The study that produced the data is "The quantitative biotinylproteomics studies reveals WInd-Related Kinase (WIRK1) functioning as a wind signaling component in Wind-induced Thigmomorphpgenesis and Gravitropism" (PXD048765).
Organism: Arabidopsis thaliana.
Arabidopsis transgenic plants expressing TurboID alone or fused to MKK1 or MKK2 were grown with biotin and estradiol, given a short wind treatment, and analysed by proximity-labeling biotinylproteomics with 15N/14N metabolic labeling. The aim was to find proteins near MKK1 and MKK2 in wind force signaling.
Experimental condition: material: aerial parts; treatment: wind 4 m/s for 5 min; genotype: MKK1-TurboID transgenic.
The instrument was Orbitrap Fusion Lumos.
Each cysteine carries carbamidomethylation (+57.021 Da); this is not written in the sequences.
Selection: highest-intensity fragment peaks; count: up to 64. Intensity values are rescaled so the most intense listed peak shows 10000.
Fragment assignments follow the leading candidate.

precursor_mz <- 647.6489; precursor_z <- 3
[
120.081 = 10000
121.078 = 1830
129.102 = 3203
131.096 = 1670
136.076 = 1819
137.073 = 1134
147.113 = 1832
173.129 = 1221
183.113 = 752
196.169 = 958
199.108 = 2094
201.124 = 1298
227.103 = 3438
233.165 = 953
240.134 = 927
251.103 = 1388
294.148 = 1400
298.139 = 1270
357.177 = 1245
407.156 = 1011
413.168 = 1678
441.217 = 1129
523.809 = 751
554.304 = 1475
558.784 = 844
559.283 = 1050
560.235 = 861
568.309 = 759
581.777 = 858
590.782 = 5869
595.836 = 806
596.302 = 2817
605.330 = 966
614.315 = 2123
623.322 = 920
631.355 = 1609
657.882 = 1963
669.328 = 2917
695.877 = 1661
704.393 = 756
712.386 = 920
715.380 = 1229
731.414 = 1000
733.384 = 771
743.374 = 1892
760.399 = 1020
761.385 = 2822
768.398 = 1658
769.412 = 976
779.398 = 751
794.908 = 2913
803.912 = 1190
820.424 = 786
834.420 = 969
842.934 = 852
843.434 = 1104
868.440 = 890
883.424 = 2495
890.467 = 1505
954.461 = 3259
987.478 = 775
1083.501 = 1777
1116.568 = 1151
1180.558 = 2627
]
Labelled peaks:
- y1 +K, 147.113
- y2 +M[+15.9949], 294.148
- y3 +F, 441.217
- y4 +L, 554.304
- y5 +D, 669.328
- y6 +V, 768.398
- y7 +D, 883.424
- y8 +A, 954.461
- y9 +E, 1083.501
- y10 +P, 1180.558
- y10²⁺, 590.782
- b6, 614.315
- b7 +F, 761.385
- b9 +PE, 987.478
- y1-H2O, 129.102
- y5-CH4SO, 605.330
- y6-CH4SO, 704.393
- y8-CH4SO, 890.467
- y10-CH4SO, 1116.568
- y10-CH4SO²⁺, 558.784
- y10-H2O²⁺, 581.777
- b2-H2O, 240.134
- b6-H2O, 596.302
- b7-H2O, 743.374
- a7, 733.384
- int PE-CO, 199.108
- int PE, 227.103
- int PEA, 298.139
- int DAGI, 357.177
- int PEAD, 413.168
- imm. F, 120.081
- y10-CH4SO²⁺ 13C, 559.283
- y6 13C, 769.412
Candidates:
* EKDAGIFPEADVDLFM[+15.9949]K (99%)
Modifications: oxidation on M16; Chemical formula: C87H133N19O29S; Theoretical neutral mass: 1939.9237 Da; Share of listed intensity explained: 65%; Cleavages seen: 11 of 16; Neutral mass: 1939.925 Da